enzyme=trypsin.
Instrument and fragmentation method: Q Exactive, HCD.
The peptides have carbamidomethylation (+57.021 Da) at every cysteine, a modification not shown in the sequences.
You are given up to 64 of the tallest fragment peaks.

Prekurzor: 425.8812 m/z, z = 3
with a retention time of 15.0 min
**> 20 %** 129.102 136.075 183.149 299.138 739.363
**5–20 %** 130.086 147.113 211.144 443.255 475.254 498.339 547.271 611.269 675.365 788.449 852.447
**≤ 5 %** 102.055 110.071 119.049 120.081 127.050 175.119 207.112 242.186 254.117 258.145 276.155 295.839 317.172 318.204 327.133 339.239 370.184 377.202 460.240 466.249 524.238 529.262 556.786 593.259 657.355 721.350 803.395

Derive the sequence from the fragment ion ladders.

The neutral mass is 1274.622 Da for the 3+ precursor at m/z 425.8812.

The y series goes from the C-terminus, and its starting value is water plus a proton (19.018):
y1 147.113: +128.095 = K
y2 276.155: +129.042 = E
y3 377.202: +101.047 = T
y4 524.238: +147.036 = M(+15.99)
y5 611.269: +87.031 = S
y6 739.363: +128.094 = K
y7 852.447: +113.084 = L/I
Spacing between the final y ion and MH+: 423.18 = a gap (residues unknown)

That gives <gap 423.18>LKSM[Oxidation]TEK; these steps do not settle the rest. Leu and Ile weigh the same, so both are written L.

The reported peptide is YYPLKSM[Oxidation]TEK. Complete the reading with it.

YYP accounts for the 423.18 gap (calc. 423.179).
Calculated mass 1274.622 Da; observed 1274.622 Da.

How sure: 99%
Ion assignments: 102.055 (E immonium) | 129.102 (y1-H2O) | 130.086 (y1-NH3) | 136.075 (Y immonium) | 147.113 (y1) | 183.149 (internal-PL-CO) | 211.144 (internal-PL) | 242.186 (internal-LK) | 258.145 (y2-H2O) | 276.155 (y2) | 299.138 (a2) | 317.172 (y8^3) | 327.133 (b2) | 339.239 (internal-PLK) | 370.184 (y6^2) | 377.202 (y3) | 443.255 (y8-CH4SO^2) | 460.240 (y4-CH4SO) | 466.249 (y8-H2O^2) | 475.254 (y8^2) | 524.238 (y4) | 547.271 (y5-CH4SO) | 556.786 (y9^2) | 593.259 (y5-H2O) | 611.269 (y5) | 675.365 (y6-CH4SO) | 721.350 (y6-H2O) | 739.363 (y6) | 788.449 (y7-CH4SO) | 852.447 (y7)